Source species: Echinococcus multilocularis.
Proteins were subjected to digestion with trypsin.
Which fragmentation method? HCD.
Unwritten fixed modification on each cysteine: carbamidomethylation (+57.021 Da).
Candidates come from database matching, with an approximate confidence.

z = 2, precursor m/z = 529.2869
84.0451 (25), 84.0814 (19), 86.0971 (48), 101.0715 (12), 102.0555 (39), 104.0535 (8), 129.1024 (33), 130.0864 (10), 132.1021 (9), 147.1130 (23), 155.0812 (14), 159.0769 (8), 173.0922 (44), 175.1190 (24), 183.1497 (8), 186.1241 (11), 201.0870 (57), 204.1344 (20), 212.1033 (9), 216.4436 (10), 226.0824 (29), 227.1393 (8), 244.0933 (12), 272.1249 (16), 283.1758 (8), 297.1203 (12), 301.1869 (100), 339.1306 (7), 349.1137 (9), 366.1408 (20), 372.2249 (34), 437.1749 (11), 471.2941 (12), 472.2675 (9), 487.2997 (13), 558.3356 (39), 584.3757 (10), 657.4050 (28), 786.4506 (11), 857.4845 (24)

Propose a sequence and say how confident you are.
AEAEVAALQR - 99%

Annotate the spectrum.
84.0451 [imm E-H2O] | 86.0971 [imm L/I] | 101.0715 [imm Q] | 102.0555 [imm E] | 173.0922 [a2] | 175.1190 [y1] | 201.0870 [b2] | 272.1249 [b3] | 487.2997 [y4] | 558.3356 [y5] | 657.4050 [y6] | 786.4506 [y7] | 857.4845 [y8]
Likely interfering peptide: ENASAIVAPGK [z=2] - 147.1130 [y1] | 204.1344 [y2] | 244.0933 [b2] | 301.1869 [y3] | 372.2249 [y4] | 471.2941 [y5] | 584.3757 [y6]